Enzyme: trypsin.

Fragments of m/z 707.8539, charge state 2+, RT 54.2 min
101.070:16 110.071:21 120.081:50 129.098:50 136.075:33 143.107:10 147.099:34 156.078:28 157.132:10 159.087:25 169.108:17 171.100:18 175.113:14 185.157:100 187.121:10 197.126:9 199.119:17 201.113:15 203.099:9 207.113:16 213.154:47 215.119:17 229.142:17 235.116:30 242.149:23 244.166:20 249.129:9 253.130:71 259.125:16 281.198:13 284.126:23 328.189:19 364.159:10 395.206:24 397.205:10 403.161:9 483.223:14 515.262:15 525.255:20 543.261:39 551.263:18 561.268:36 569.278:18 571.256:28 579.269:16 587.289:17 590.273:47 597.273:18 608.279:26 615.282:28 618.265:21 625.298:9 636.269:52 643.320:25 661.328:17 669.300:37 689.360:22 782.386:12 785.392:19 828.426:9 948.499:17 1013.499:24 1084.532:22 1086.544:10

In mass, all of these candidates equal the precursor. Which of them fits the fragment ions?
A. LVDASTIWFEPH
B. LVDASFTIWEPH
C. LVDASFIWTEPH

Chosen: C (LVDASFIWTEPH). b and y ions matched: 3 for A, 4 for B and 6 for C.

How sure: high, 99%
Assigned peaks: {"156.08": "y1", "253.13": "y2", "483.22": "y4", "669.30": "y5", "782.39": "y6", "328.19": "b3", "364.16": "y3-H2O", "110.07": "Imm-H", "120.08": "Imm-F"}